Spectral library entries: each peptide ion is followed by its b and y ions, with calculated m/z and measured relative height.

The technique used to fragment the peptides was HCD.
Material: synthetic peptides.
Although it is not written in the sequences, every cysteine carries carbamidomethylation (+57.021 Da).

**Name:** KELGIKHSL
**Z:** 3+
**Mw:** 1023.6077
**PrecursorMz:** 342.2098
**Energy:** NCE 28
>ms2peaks
110.071|97.0 "imm. H",
132.102|100.0 "y1",
219.134|57.7 "y2",
356.193|50.8 "y3",
384.242|22.7 "y7++",
428.250|21.9 "b4",
448.764|27.9 "y8++",
484.288|46.3 "y4",
654.393|43.3 "y6"
$$$$

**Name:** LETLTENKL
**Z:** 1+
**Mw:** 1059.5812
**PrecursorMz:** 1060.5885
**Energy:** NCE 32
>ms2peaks
260.197|27.3 "y2",
344.182|100.0 "b3",
374.240|53.7 "y3",
457.266|11.9 "b4",
503.282|28.9 "y4",
558.313|21.3 "b5",
604.330|64.5 "y5",
687.356|18.9 "b6",
717.414|17.6 "y6",
818.462|35.2 "y7",
929.494|13.1 "b8",
947.504|19.0 "y8"
$$$$

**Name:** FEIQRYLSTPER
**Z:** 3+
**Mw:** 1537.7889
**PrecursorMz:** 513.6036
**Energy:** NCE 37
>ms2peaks
175.119|53.8 "y1",
201.111|3.5 "y3++",
277.118|26.9 "b2",
304.162|3.0 "y2",
337.685|3.5 "b5++",
390.202|0.9 "b3",
401.214|26.7 "y3",
433.224|0.5 "y7++",
502.262|10.1 "y4",
511.275|8.3 "y8++",
518.261|0.5 "b4",
575.304|26.6 "y9++",
589.294|34.8 "y5",
631.846|100.0 "y10++",
674.362|11.8 "b5",
696.367|48.7 "y11++",
702.378|12.9 "y6",
837.425|4.1 "b6",
865.441|13.6 "y7",
1037.542|0.6 "b8"
$$$$

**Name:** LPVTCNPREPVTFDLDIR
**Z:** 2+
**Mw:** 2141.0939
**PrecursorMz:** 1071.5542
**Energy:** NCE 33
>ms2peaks
175.119|10.8 "y1",
211.144|2.7 "b2",
288.203|100.0 "y2",
310.213|1.1 "b3",
516.314|21.2 "y4",
685.334|1.5 "b6",
729.391|5.0 "y12++",
778.409|1.4 "y6",
813.901|3.2 "b14++",
879.457|1.5 "y7",
916.952|1.1 "y15++",
927.956|3.0 "b16++",
1067.530|3.8 "b9",
1075.578|9.2 "y9",
1204.621|1.7 "y10",
1626.794|7.7 "b14",
1854.906|8.3 "b16"
$$$$

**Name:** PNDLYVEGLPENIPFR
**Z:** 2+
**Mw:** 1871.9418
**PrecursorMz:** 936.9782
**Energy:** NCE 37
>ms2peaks
175.119|13.8 "y1",
212.103|23.5 "b2",
327.130|100.0 "b3",
419.240|22.9 "y3",
440.214|21.4 "b4",
532.324|5.0 "y4",
603.277|7.5 "b5",
646.367|11.1 "y5",
872.462|32.4 "y7",
985.547|6.1 "y8",
1042.568|30.0 "y9",
1171.611|25.2 "y10",
1270.679|21.9 "y11",
1433.742|14.1 "y12"
$$$$

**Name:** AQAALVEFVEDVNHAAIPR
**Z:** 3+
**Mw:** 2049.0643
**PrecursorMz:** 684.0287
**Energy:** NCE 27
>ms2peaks
175.119|4.2 "y1",
200.103|56.3 "b2",
271.140|37.7 "b3",
272.172|26.0 "y2",
342.177|15.1 "b4",
385.256|6.9 "y3",
455.261|9.8 "b5",
456.293|6.6 "y4",
496.767|4.0 "y9++",
527.330|8.0 "y5",
554.330|4.6 "b6",
561.289|7.5 "y10++",
610.823|8.7 "y11++",
664.389|5.8 "y6",
748.878|54.4 "y13++",
778.432|8.9 "y7",
798.412|68.9 "y14++",
854.954|44.1 "y15++",
877.500|7.3 "y8",
890.473|40.0 "y16++",
925.992|100.0 "y17++",
992.527|7.0 "y9",
1121.570|14.6 "y10",
1220.638|6.1 "y11",
1367.707|2.8 "y12",
1496.749|3.8 "y13"
$$$$

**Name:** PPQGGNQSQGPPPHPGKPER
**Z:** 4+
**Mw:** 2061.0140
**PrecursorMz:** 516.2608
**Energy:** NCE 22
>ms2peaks
175.119|0.9 "y1",
323.171|0.9 "b3",
342.195|1.6 "y6++",
371.205|12.4 "y10+++",
390.212|9.0 "y11+++",
432.898|6.4 "y12+++",
437.214|1.3 "b5",
459.251|0.9 "y8++",
461.909|5.7 "y13+++",
551.257|5.1 "b6",
556.304|44.6 "y10++",
584.815|100.0 "y11++",
586.331|4.3 "y5",
648.844|24.4 "y12++",
679.316|12.2 "b7",
683.383|1.4 "y6",
692.360|10.3 "y13++",
766.348|4.9 "b8",
894.406|2.3 "b9",
951.428|1.5 "b10"
$$$$

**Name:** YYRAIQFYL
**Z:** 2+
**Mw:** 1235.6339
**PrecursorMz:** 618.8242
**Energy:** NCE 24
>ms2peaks
132.102|9.7 "y1",
295.165|41.1 "y2",
327.134|1.2 "b2",
398.211|7.0 "b6++",
442.234|6.8 "y3",
471.745|27.6 "b7++",
483.235|3.2 "b3",
553.277|21.3 "b8++",
554.272|2.3 "b4",
570.292|3.4 "y4",
667.356|15.5 "b5",
795.415|40.1 "b6",
910.515|3.9 "y7",
942.483|100.0 "b7",
1105.547|23.2 "b8"
$$$$

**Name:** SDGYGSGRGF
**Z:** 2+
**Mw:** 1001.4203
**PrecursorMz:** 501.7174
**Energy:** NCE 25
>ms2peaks
166.086|2.6 "y1",
203.066|20.8 "b2",
223.108|1.7 "y2",
260.088|21.0 "b3",
372.177|3.2 "y7++",
379.209|0.5 "y3",
400.688|3.7 "y8++",
423.151|6.4 "b4",
436.230|10.2 "y4",
458.201|0.9 "y9++",
480.173|1.1 "b5",
523.262|15.5 "y5",
567.205|1.0 "b6",
580.284|100.0 "y6",
743.347|12.8 "y7",
780.327|1.9 "b8",
800.369|37.3 "y8",
837.349|0.5 "b9",
915.396|2.8 "y9"
$$$$

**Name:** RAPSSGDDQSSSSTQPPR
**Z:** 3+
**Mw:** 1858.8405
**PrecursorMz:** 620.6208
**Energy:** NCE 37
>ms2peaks
163.103|0.5 "b3++",
175.119|21.1 "y1",
185.116|5.1 "y3++",
228.146|21.1 "b2",
272.172|11.4 "y2",
278.646|0.6 "b6++",
299.669|0.7 "y5++",
325.198|1.7 "b3",
336.159|3.8 "b7++",
369.224|100.0 "y3",
393.672|11.4 "b8++",
412.230|20.8 "b4",
457.702|3.5 "b9++",
497.283|17.4 "y4",
499.262|20.3 "b5",
501.218|9.0 "b10++",
556.284|21.4 "b6",
598.331|26.9 "y5",
671.311|58.2 "b7",
685.363|39.5 "y6",
768.332|5.1 "y15++",
772.395|47.3 "y7",
786.338|67.7 "b8",
859.427|40.5 "y8",
914.396|21.8 "b9",
946.459|33.4 "y9",
1001.428|7.3 "b10",
1074.517|1.2 "y10",
1088.460|2.9 "b11",
1175.492|2.1 "b12",
1262.524|0.7 "b13",
1363.572|0.4 "b14"
$$$$

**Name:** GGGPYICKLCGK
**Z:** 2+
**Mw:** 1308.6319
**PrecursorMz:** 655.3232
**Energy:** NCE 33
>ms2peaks
115.050|2.9 "b2",
147.113|73.6 "y1",
172.072|3.3 "b3",
204.134|35.5 "y2",
269.124|13.4 "b4",
364.165|50.9 "y3",
383.191|1.4 "y6++",
432.188|29.8 "b5",
439.733|4.3 "y7++",
477.249|27.7 "y4",
521.265|5.7 "y8++",
545.272|12.6 "b6",
553.760|1.4 "b10++",
569.791|59.1 "y9++",
598.302|42.2 "y10++",
605.344|23.3 "y5",
626.812|15.4 "y11++",
765.375|100.0 "y6",
878.459|52.1 "y7",
946.482|11.5 "b9",
1041.522|24.8 "y8",
1106.512|6.0 "b10",
1138.575|3.5 "y9"
$$$$

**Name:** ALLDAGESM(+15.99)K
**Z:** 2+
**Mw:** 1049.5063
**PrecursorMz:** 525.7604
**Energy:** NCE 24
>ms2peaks
147.113|7.1 "y1",
185.128|100.0 "b2",
298.213|18.0 "b3",
381.180|7.2 "y3",
433.700|52.8 "y8++",
484.277|7.5 "b5",
490.242|12.2 "y9++",
510.223|3.9 "y4",
567.244|34.6 "y5",
638.281|39.4 "y6",
753.308|76.8 "y7",
866.392|88.9 "y8"
$$$$